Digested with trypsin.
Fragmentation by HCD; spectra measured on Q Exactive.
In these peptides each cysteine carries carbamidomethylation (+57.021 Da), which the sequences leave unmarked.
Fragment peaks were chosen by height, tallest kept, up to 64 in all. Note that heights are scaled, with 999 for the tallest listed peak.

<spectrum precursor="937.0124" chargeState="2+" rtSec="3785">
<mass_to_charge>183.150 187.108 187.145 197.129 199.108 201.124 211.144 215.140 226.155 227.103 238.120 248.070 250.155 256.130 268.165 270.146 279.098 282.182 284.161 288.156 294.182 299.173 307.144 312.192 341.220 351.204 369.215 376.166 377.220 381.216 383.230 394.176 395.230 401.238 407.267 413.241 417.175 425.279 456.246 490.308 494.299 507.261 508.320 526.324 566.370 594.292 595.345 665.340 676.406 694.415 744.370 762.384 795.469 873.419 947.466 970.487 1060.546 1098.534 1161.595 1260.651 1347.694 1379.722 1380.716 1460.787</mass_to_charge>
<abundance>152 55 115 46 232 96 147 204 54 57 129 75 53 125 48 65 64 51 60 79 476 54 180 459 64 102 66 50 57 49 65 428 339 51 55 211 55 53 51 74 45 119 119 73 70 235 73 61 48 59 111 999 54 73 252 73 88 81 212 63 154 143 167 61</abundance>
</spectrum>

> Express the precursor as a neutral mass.
With 1.00728 as the proton mass, (m/z − 1.00728) × 2 = 1872.010 Da.

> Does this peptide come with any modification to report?
No modifications to list.

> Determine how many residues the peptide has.
Length: 18 residues.

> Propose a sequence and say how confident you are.
TPLTLSVTIGQPASISCK
Estimated confidence: very strong

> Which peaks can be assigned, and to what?
m/z 307.144: y2
m/z 394.176: y3
m/z 507.261: y4
m/z 594.292: y5
m/z 762.384: y7
m/z 947.466: y9
m/z 1060.546: y10
m/z 1161.595: y11
m/z 1260.651: y12
m/z 1347.694: y13
m/z 1460.787: y14
m/z 199.108: b2
m/z 312.192: b3
m/z 413.241: b4
m/z 526.324: b5
m/z 376.166: y3-H2O
m/z 744.370: y7-H2O
m/z 873.419: y8-NH3
m/z 294.182: b3-H2O
m/z 395.230: b4-H2O
m/z 508.320: b5-H2O
m/z 595.345: b6-H2O
m/z 694.415: b7-H2O
m/z 795.469: b8-H2O
m/z 183.150: int. PL-CO
m/z 187.108: int. SV
m/z 187.145: int. LT-CO
m/z 197.129: int. LT-H2O
m/z 201.124: int. LS
m/z 211.144: int. PL
m/z 215.140: int. LT
m/z 238.120: int. PAS-H2O
m/z 248.070: int. SC
m/z 256.130: int. PAS
m/z 270.146: int. SVT-H2O
m/z 288.156: int. SVT
m/z 299.173: int. IGQ
m/z 369.215: int. PASI
m/z 401.238: int. TLSV
m/z 425.279: int. PLTL
m/z 456.246: int. PASIS

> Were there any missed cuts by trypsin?
Zero.

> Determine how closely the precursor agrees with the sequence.
The mass error is +4.1 ppm, as the calculated m/z is 937.0086.

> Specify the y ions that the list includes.
y2, y3, y4, y5, y7, y9, y10, y11, y12, y13 and y14.

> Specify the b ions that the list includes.
b2, b3, b4 and b5.